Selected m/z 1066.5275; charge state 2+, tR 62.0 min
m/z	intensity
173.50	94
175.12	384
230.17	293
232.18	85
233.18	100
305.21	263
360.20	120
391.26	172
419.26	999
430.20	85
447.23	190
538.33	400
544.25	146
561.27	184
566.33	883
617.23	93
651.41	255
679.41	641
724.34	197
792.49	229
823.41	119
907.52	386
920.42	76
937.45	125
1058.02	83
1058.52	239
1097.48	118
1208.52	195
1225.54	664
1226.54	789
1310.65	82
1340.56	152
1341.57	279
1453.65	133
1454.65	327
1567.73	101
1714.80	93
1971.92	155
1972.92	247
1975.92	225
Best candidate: [TMTpro]-NFILDQC[Carbamidomethyl]NVYNSGQR
ID confidence: 99%
Modifications: a TMTpro tag on the N-terminus and carbamidomethylation on C7 | Elemental formula: C85[13C]7H143N25[15N]2O29S | Calculated mass: 2131.0441 Da | Precursor mass error: -1.7 ppm | Matched intensity: 77% | Bond coverage: 13 of 14 | Taxon: Rattus norvegicus | Stretches of unproven order: G13-Q14
Annotated peaks:
- 175.12: y1
- 305.21: intact tag
- 360.20: y3
- 391.26: a1
- 419.26: b1
- 430.20: y4-NH3
- 447.23: y4
- 538.33: a2
- 544.25: y5-NH3
- 561.27: y5
- 566.33: b2
- 651.41: a3
- 679.41: b3
- 724.34: y6
- 792.49: b4
- 823.41: y7
- 907.52: b5
- 920.42: y8-NH3
- 937.45: y8
- 1058.02: parent-NH3(2+)
- 1097.48: y9
- 1208.52: y10-NH3
- 1225.54: y10
- 1226.54: y10 13C
- 1340.56: y11
- 1453.65: y12

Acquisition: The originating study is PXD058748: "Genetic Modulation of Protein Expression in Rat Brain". Derived from Rattus norvegicus. Sample conditions: material: whole brain. The digesting enzyme was trypsin. Data were collected with HCD fragmentation on Orbitrap Fusion.